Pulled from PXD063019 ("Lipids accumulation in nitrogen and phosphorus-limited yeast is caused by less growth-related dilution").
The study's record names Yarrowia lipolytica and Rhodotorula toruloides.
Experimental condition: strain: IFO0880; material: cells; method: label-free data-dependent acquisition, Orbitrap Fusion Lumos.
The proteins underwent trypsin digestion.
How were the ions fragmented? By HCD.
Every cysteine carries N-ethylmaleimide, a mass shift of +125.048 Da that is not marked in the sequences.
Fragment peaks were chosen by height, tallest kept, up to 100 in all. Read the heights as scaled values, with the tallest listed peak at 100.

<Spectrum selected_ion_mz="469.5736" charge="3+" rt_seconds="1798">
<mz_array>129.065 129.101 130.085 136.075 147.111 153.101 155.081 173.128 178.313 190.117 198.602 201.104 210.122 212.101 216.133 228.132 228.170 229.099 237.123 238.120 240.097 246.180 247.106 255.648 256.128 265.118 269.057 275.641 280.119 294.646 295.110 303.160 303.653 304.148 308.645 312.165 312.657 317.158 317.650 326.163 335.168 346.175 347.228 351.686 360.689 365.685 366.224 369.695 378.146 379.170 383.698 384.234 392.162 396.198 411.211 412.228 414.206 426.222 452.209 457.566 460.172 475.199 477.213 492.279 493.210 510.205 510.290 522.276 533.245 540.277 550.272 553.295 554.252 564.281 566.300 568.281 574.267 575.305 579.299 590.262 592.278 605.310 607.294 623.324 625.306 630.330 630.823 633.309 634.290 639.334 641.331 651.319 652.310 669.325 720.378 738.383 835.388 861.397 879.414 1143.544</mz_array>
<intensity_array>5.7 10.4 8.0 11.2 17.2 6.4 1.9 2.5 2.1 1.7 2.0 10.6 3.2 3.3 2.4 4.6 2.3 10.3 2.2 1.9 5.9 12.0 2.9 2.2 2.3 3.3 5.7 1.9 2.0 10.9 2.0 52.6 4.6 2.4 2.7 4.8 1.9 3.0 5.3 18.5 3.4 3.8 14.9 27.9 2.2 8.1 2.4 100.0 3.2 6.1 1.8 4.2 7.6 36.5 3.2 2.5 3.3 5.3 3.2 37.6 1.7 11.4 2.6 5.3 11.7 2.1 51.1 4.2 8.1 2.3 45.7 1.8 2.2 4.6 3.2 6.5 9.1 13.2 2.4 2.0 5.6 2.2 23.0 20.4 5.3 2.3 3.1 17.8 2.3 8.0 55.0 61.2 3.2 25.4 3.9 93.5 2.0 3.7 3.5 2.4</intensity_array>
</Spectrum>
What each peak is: y1 (147.111), y2 (246.180), y3 (347.228), y4 (510.290), y4++ (255.648), y5 (641.331), y6 (738.383), y6++ (369.695), y10++ (575.305), y11++ (639.334), b3 (414.206), b5 (568.281), b6 (669.325), b6++ (335.168), b7++ (383.698), y1-H2O (129.101), y1-NH3 (130.085), y2-H2O (228.170), y4-H2O (492.279), y5-H2O (623.324), y5-H2O++ (312.165), y5-NH3++ (312.657), y6-H2O (720.378), y6-H2O++ (360.689), y7-H2O++ (411.211), y10-H2O++ (566.300), y11-H2O++ (630.330), y11-NH3++ (630.823), b2-H2O (240.097), b3-H2O (396.198), b3-H2O++ (198.602), b5-H2O (550.272), b5-H2O++ (275.641), b6-H2O (651.319), b6-H2O++ (326.163), b8-H2O (879.414), internal-PG (155.081), internal-PM-CO (201.104), internal-PM (229.099), internal-YT-CO (237.123), internal-PGT-H2O (238.120), internal-YT-H2O (247.106), internal-PGT (256.128), internal-YT (265.118), internal-MY (295.110), internal-PMY (392.162), internal-RPGT (412.228), internal-TPMY (493.210), internal-PMYTV (592.278), immonium Y (136.075)
Top hit: EQRPGTPMYTVK (confidence 99%)
Mods: none
Formula: C61H99N17O19S
Calculated monoisotopic mass: 1405.7024 Da
Share of listed intensity explained: 68%
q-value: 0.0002
Neutral mass: 1405.699 Da
Residues whose order the peaks leave open: P4-G5